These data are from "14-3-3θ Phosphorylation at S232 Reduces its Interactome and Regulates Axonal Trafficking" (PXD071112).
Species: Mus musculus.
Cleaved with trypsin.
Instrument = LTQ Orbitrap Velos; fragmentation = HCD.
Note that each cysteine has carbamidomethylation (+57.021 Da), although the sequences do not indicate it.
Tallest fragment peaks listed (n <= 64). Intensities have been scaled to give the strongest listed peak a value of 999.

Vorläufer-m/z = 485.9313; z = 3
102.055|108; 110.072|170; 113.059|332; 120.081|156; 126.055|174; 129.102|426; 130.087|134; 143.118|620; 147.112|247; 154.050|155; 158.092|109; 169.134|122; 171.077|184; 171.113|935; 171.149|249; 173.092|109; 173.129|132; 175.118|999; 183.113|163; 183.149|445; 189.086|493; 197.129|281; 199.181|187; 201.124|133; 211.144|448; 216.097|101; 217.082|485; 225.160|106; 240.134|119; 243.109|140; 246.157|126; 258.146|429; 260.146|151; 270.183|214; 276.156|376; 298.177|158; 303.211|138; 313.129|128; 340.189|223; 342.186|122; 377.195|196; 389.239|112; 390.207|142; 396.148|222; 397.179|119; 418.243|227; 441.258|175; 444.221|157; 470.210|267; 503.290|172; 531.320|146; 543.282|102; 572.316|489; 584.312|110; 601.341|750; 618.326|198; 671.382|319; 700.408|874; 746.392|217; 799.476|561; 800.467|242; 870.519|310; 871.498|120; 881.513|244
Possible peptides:
* SEVTASPLVGPDRK [99%]
Modified residues: none
Mass error: -0.6 ppm
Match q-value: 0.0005
Neutral mass: 1454.772 Da
Matched peaks: 147.112 is y1; 303.211 is y2; 418.243 is y3; 258.146 is y4++; 572.316 is y5; 671.382 is y6; 881.513 is y8; 441.258 is y8++; 217.082 is b2; 129.102 is y1-H2O; 130.087 is y1-NH3; 470.210 is b5-H2O; 189.086 is a2; 298.177 is SPL internal; 102.055 is Imm-E
Likely co-fragmented peptide: VAVVNQIAR, 2+, precursor 485.30. Ions: 171.113 is b2; 175.118 is y1; 246.157 is y2; 270.183 is b3; 601.341 is y5; 700.408 is y6; 799.476 is y7; 870.519 is y8